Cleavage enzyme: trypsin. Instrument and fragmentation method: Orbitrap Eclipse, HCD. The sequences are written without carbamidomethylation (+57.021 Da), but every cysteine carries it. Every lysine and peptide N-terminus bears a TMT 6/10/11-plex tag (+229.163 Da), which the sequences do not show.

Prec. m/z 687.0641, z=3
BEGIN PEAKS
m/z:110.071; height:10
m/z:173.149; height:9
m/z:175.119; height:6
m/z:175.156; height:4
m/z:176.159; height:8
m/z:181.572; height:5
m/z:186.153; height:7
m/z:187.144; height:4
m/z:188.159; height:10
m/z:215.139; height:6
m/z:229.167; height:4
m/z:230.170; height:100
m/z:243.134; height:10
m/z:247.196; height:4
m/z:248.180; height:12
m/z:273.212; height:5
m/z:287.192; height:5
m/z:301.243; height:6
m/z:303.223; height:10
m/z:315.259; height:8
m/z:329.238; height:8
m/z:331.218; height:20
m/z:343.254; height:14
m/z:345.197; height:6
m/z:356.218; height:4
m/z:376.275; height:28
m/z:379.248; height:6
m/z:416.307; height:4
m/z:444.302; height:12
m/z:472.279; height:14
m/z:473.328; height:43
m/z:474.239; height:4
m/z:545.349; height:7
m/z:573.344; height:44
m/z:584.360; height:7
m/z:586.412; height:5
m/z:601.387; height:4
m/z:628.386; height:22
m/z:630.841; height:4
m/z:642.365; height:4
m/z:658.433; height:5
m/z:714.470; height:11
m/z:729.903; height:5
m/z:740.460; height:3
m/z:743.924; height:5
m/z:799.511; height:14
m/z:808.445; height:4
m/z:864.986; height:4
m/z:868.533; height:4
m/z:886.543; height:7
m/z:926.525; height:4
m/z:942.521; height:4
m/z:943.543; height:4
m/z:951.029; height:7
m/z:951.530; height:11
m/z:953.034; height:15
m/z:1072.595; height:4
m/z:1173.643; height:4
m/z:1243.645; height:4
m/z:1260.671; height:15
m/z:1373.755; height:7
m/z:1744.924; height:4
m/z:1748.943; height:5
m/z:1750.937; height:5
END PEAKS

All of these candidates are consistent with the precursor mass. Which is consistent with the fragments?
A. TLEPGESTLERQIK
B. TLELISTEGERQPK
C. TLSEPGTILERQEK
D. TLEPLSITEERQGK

The peptide is TLELISTEGERQPK (B).

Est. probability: 0.99
Peak identities:
ion	m/z
int. LE-CO	215.139
whole tag	230.170
int. LE	243.134
a1	303.223
b1	331.218
int. LEL	356.218
y1	376.275
y4²⁺	379.248
a2	416.307
b2	444.302
y6²⁺	472.279
y2	473.328
a3	545.349
b3	573.344
y3-NH3	584.360
y3	601.387
y9²⁺	630.841
b11²⁺	729.903
y4-NH3	740.460
y11²⁺	743.924
b5	799.511
y12²⁺	808.445
y13²⁺	864.986
b6-H2O	868.533
b6	886.543
y6-NH3	926.525
y6	943.543
y7	1072.595
y9-NH3	1243.645
y9	1260.671
y10	1373.755